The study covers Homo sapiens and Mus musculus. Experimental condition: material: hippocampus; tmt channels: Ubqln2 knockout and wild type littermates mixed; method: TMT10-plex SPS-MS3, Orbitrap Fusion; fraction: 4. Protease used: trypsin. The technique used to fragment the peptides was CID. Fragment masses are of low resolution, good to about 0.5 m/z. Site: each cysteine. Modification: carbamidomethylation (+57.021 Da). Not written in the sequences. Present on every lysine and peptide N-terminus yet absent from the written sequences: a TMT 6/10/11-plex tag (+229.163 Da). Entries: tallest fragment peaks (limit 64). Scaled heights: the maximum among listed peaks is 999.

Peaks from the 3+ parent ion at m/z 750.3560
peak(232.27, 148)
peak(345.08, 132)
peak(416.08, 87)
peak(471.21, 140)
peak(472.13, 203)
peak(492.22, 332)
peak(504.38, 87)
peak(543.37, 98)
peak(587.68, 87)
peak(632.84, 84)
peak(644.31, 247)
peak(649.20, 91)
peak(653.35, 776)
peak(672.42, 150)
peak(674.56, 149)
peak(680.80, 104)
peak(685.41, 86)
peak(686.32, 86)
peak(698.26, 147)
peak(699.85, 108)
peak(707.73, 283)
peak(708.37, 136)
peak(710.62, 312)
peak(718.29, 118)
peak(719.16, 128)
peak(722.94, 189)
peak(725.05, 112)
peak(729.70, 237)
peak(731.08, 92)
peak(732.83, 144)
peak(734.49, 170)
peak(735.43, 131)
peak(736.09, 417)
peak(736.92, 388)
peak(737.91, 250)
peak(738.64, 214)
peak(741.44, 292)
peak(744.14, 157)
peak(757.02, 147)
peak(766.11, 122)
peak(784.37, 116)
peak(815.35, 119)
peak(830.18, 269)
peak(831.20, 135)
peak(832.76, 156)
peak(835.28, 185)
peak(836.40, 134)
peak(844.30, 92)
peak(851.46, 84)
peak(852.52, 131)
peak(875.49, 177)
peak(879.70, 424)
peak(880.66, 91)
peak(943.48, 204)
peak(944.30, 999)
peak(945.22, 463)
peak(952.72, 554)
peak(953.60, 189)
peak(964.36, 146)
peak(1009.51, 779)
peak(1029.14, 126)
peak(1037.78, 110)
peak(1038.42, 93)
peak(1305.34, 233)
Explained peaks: 944.30 -> b7, 1009.51 -> b16++, 653.35 -> y11++, 952.72 -> b15++, 945.22 -> b7 isotope, 879.70 -> b14++, 736.09 -> y6, 492.22 -> y4, 710.62 -> y12++, 707.73 -> b11++, 830.18 -> b6, 1305.34 -> y11, 835.28 -> y7, 964.36 -> y8, 831.20 -> b6 isotope, 345.08 -> y3, 719.16 -> y6-NH3, 1037.78 -> b17++
ID: NAQESANPEDEVDEFLGR - 0.99
Modifications: only the fixed ones
Formula: C91[13C]4H146N25[15N]O37
Bonds covered: 9 of 17
Neutral mass: 2248.046 Da